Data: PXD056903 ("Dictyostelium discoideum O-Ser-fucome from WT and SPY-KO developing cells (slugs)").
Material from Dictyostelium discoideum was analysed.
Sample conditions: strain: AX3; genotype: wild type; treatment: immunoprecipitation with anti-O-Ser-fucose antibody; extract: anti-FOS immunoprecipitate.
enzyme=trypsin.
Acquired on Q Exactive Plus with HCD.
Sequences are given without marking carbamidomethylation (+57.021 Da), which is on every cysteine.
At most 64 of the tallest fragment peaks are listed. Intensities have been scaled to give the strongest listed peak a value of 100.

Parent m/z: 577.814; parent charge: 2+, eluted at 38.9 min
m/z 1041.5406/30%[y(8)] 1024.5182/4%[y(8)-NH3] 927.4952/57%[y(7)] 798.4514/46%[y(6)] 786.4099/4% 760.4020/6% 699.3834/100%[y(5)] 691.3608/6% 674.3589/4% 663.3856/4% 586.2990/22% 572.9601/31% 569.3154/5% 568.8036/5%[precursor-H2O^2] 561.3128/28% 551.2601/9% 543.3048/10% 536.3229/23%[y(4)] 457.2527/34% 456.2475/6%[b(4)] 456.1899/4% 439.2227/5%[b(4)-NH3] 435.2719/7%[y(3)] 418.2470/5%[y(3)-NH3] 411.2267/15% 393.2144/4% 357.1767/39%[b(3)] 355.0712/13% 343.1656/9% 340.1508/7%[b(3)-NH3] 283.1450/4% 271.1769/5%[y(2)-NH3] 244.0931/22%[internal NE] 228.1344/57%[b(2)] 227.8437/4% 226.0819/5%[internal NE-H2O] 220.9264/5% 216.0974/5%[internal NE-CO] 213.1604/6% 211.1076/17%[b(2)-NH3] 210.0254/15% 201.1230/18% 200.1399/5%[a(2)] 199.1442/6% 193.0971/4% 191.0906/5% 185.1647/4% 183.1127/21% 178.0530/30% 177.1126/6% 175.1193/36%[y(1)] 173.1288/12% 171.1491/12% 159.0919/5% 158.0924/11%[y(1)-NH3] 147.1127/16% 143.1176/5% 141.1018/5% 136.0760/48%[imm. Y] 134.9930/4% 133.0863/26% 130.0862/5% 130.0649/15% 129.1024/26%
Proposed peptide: INEVYTFLR
Match confidence: very high
Formula: C54H83N13O15
Calculated mass: 1153.6132 Da
Cleavages seen: 7 of 8
Protein: Inorganic pyrophosphatase (ppa1, Q54PV8)
Species: Dictyostelium discoideum
Observed mass: 1153.613 Da